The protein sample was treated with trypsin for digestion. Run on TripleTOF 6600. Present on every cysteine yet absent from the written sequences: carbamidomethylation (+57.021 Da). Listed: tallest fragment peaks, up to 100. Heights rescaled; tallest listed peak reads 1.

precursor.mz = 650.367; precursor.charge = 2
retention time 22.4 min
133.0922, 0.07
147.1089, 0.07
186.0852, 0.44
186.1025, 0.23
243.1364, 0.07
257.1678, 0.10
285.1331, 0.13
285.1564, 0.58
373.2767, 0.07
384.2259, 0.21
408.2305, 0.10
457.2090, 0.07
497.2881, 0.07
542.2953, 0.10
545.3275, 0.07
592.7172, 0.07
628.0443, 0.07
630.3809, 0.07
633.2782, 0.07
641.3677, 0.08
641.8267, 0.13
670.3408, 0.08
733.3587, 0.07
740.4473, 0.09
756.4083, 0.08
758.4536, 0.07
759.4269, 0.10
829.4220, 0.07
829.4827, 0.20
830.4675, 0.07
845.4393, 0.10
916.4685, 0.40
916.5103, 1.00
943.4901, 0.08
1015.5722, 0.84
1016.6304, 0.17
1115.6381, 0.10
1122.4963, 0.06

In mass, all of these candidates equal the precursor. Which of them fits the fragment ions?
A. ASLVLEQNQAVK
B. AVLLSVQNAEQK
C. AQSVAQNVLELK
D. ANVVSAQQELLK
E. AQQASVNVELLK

Answer: D, ANVVSAQQELLK.

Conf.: 0.99
Interpreted peaks: y1 = 147.1089, b2 = 186.0852, internal-EL = 243.1364, a3 = 257.1678, b3 = 285.1564, y3 = 373.2767, b4 = 384.2259, internal-AQQE = 457.2090, b6 = 542.2953, y5 = 630.3809, precursor-H2O(2+) = 641.3677, b7 = 670.3408, y6-H2O = 740.4473, y6 = 758.4536, y7 = 829.4827, y8 = 916.5103, y9 = 1015.5722